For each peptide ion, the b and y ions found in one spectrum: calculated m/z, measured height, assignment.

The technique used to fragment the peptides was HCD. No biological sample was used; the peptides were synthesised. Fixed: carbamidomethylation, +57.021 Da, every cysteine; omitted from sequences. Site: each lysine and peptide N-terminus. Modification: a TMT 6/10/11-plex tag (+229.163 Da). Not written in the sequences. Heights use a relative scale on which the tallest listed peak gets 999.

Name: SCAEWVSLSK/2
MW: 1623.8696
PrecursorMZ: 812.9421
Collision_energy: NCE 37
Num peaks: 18
317.202 240 b1
376.276 639 y1
463.308 500 y2
477.233 300 b2
548.270 230 b3
576.392 220 y3
663.424 639 y4
677.313 999 b4
762.492 340 y5
863.392 669 b5
948.572 300 y6
962.460 509 b6
1049.492 290 b7
1077.614 100 y7
1148.651 60 y8
1162.576 70 b8
1249.608 100 b9
1308.682 90 y9

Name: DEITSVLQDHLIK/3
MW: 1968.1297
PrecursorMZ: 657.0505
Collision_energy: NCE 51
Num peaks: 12
345.197 370 b1
376.276 539 y1
474.240 999 b2
489.360 410 y2
587.324 400 b3
602.444 150 y3
688.371 310 b4
739.503 30 y4
775.404 380 b5
874.472 80 b6
987.556 20 b7
1230.641 10 b9

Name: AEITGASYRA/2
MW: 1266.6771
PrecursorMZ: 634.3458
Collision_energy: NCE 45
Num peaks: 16
246.156 90 y2
301.207 410 b1
409.219 80 y3
430.250 999 b2
496.251 80 y4
543.334 360 b3
567.289 40 y5
589.822 30 b9^2
624.310 110 y6
644.382 270 b4
701.403 659 b5
725.358 120 y7
772.440 370 b6
838.442 180 y8
859.472 190 b7
967.484 160 y9

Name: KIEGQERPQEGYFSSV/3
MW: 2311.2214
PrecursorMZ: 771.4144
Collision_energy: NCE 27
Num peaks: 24
118.086 204 y1
205.118 897 y2
292.150 306 y3
294.218 82 b1^2
350.760 143 b2^2
415.281 347 b3^2
439.219 82 y4
443.792 61 b4^2
507.821 61 b5^2
572.342 143 b6^2
587.428 20 b1
650.393 265 b7^2
700.512 20 b2
762.949 184 b9^2
827.470 204 b10^2
829.555 41 b3
855.981 204 b11^2
937.512 795 b12^2
1011.046 999 b13^2
1013.457 61 y9
1054.562 775 b14^2
1098.078 285 b15^2
1169.559 41 y10
1483.681 41 y13

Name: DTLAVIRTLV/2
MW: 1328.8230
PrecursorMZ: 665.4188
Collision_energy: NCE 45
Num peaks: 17
118.086 20 y1
231.170 70 y2
345.197 410 b1
446.245 270 b2
488.319 60 y4
499.813 130 b7^2
550.337 40 b8^2
559.329 490 b3
601.403 60 y5
606.879 40 b9^2
630.366 999 b4
700.472 30 y6
729.434 569 b5
771.509 60 y7
842.518 110 b6
884.593 50 y8
985.640 210 y9

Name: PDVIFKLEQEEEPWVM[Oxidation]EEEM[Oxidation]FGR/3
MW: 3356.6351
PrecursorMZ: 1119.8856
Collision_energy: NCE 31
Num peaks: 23
175.119 80 y1
442.250 360 b2
526.244 40 y4
541.318 80 b3
579.868 120 b6^2
636.410 80 b7^2
654.402 80 b4
655.287 40 y5
700.931 280 b8^2
721.808 80 y11^2
764.961 160 b9^2
784.329 80 y6
829.482 240 b10^2
894.003 400 b11^2
958.524 999 b12^2
1007.051 120 b13^2
1060.407 40 y8
1100.091 160 b14^2
1149.625 240 b15^2
1223.142 80 b16^2
1352.185 80 b18^2
1442.608 160 y11
1458.703 80 y21^2

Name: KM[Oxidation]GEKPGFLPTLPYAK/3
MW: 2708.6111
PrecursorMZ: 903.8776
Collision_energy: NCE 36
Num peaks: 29
354.218 60 y4^2
376.276 230 y1
447.313 180 y2
460.767 10 b4^2
509.810 20 y7^2
566.352 10 y8^2
587.428 90 b1
610.376 70 y3
639.396 100 b5^2
687.923 10 b6^2
707.429 999 y4
716.433 40 b7^2
716.924 30 y11^2
789.968 190 b8^2
820.513 130 y5
846.510 260 b9^2
895.553 70 y12^2
920.528 40 b4
921.561 70 y6
945.560 80 b11^2
988.585 70 y14^2
1002.102 70 b12^2
1018.613 709 y7
1131.698 100 y8
1167.679 30 b15^2
1278.766 70 y9
1335.787 20 y10
1432.840 120 y11
1692.012 10 b9

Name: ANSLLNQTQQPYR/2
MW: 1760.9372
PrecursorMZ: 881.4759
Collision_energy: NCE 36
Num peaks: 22
175.119 509 y1
301.207 639 b1
338.182 60 y2
415.250 500 b2
435.235 609 y3
502.282 849 b3
563.294 170 y4
615.366 999 b4
691.352 190 y5
728.450 799 b5
792.400 240 y6
842.493 500 b6
920.458 220 y7
970.552 340 b7
1034.501 509 y8
1071.600 220 b8
1147.585 480 y9
1199.658 200 b9
1260.670 240 y10
1327.717 160 b10
1347.702 250 y11
1461.745 380 y12

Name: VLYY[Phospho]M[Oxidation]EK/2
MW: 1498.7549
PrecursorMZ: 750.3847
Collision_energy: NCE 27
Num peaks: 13
329.239 999 b1
376.276 370 y1
442.323 529 b2
505.318 60 y2
586.269 60 y6^2
605.386 170 b3
652.354 60 y3
848.416 60 b4
895.383 90 y4
995.451 40 b5
1058.447 270 y5
1124.494 110 b6
1171.531 410 y6